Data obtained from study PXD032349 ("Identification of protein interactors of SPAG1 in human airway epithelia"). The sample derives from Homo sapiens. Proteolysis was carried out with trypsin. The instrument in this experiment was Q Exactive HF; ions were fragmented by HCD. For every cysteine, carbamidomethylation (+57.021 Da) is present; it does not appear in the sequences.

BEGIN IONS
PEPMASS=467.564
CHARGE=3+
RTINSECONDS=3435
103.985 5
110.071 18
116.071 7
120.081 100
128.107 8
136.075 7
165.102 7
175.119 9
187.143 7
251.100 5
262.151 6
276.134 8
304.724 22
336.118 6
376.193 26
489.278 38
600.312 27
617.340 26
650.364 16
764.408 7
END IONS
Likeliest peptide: STDYGIFQINSR
ID confidence: 99%
PTMs: none
Monoisotopic mass: 1399.6732 Da
Protein: Lysozyme C (LYZ, P61626)
Neutral mass: 1399.670 Da
Fragment ions: 175.119 [y1], 262.151 [y2], 376.193 [y3], 489.278 [y4], 617.340 [y5], 764.408 [y6], 600.312 [y5-NH3], 276.134 [internal FQ], 336.118 [internal DYG], 120.081 [imm F], 136.075 [imm Y]